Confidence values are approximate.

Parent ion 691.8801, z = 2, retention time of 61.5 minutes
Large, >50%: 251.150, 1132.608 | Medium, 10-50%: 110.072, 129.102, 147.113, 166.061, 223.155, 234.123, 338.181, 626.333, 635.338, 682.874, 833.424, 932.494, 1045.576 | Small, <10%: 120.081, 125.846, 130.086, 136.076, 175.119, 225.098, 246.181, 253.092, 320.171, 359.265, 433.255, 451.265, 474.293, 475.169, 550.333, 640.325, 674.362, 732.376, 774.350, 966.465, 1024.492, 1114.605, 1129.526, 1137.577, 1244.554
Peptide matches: {"LHSLVTEEDLVK": 0.99}
Molecular formula: C61H103N15O21
Error: +0.3 ppm
Explained intensity: 80%
Annotated peaks: H immonium = 110.072 | y1-H2O = 129.102 | y1-NH3 = 130.086 | y1 = 147.113 | a2 = 223.155 | HS internal = 225.098 | y2 = 246.181 | b2 = 251.150 | b3-H2O = 320.171 | b3 = 338.181 | y3 = 359.265 | b4-H2O = 433.255 | b4 = 451.265 | y4 = 474.293 | TEED internal = 475.169 | b5 = 550.333 | y11-H2O^2 = 626.333 | y11^2 = 635.338 | precursor-H2O^2 = 682.874 | y6 = 732.376 | y7 = 833.424 | y8 = 932.494 | b9 = 1024.492 | y9 = 1045.576 | y10-H2O = 1114.605 | y10 = 1132.608 | b10 = 1137.577

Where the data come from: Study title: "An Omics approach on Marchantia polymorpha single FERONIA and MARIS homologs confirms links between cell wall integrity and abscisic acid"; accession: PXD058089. The material is from Marchantia polymorpha. Recorded for this sample: run type: fraction series; material: thallus with rhizoids; pooled conditions: Tak-1, Tak-2, Mpfer-1, Mpmri-1; extract: strong cation exchange fractionation; fraction: SCX fraction 8. The digest was prepared with trypsin. The instrument was Q Exactive Plus, and the fragmentation method was HCD.